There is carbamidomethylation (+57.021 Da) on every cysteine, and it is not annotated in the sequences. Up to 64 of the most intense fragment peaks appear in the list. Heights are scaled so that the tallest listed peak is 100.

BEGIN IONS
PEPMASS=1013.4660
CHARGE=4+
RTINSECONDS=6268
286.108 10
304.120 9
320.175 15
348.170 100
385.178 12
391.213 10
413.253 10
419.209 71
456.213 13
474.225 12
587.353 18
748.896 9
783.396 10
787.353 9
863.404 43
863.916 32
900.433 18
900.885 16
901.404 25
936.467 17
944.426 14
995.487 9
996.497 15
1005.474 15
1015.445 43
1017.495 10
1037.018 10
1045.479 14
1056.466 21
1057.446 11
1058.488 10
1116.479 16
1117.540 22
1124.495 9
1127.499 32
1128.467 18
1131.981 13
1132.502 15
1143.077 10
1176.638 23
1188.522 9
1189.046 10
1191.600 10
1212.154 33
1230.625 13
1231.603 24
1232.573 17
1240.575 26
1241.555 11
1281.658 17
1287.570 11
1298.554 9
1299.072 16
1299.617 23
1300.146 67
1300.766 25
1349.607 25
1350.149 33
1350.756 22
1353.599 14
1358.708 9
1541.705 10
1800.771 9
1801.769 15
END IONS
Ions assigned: b3-H2O (286.108) | b3 (304.120) | b4-H2O (385.178) | b5-H2O (456.213) | b5 (474.225) | y15^2 (900.885) | y16^2 (944.426) | y9 (1124.495) | y10 (1287.570) | y15 (1800.771) | y15 13C (1801.769)
Candidate peptides: {"SDTVAPGTGIDLEFDADVQTMSPEASEYETCYVTSHK": "60%"}
Precursor neutral mass: 4049.835 Da

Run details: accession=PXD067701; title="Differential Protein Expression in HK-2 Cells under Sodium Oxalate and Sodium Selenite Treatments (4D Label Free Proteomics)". This one is from Homo sapiens. The sample: strain: HK-2; material: cells. Proteolytic enzyme: trypsin. The mass spectrometer used was Q Exactive, with HCD as the fragmentation method.